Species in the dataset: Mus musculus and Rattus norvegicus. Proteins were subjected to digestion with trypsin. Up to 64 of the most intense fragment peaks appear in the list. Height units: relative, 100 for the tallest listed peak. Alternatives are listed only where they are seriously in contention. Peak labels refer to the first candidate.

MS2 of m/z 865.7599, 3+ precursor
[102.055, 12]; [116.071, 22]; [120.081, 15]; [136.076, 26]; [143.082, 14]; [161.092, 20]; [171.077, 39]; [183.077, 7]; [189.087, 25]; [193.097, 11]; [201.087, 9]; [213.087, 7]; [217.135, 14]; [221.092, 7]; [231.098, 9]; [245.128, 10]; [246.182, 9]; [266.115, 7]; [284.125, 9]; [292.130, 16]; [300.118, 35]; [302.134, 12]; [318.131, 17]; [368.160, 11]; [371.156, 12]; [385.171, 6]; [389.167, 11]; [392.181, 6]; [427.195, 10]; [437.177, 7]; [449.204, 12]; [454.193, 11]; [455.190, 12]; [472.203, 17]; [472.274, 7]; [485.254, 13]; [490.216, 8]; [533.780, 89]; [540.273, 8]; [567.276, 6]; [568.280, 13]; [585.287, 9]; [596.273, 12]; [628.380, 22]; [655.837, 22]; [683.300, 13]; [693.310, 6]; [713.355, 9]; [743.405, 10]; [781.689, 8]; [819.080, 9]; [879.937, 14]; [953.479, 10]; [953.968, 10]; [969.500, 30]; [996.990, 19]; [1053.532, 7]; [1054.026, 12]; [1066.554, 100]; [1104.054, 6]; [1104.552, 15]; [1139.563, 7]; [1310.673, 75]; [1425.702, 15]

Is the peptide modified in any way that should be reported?
No, none to report.

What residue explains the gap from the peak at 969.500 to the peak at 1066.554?
The gap equals 97.054 and corresponds to proline (P), which has a residue mass of 97.053.

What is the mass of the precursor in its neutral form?
The calculation (m/z − 1.00728) × 3 returns 2594.258 Da.

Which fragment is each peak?
102.06 → imm E
120.08 → imm F
136.08 → imm Y
161.09 → a2
171.08 → b2-H2O
183.08 → internal EA-H2O
189.09 → b2
193.10 → internal GY-CO
201.09 → internal EA
213.09 → internal DP
217.14 → internal PF-CO
221.09 → internal GY
231.10 → internal TE
245.13 → internal PF
246.18 → y2
284.13 → internal TEA-H2O
292.13 → internal SFG
300.12 → b3-H2O
302.13 → internal TEA
318.13 → b3
368.16 → internal FGY
371.16 → b4-H2O
389.17 → b4
392.18 → internal YLD
449.20 → internal GYLD
455.19 → internal SFGY
472.20 → b5-H2O
472.27 → y4
485.25 → y8++
490.22 → b5
533.78 → y9++
568.28 → internal PFPPE
585.29 → b6-H2O
628.38 → y5
655.84 → y11++
683.30 → internal PFPPED
713.36 → y12++
743.41 → y6
879.94 → y15++
953.48 → y16++
969.50 → y8
996.99 → y17++
1053.53 → y18++
1054.03 → y18++ iso1
1066.55 → y9
1104.05 → y19++
1104.55 → y19++ iso1
1139.56 → y20++
1310.67 → y11
1425.70 → y12

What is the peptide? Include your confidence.
STEATLSFGYLDPFPPEDRPEVK - firm

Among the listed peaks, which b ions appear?
b2, b3, b4 and b5.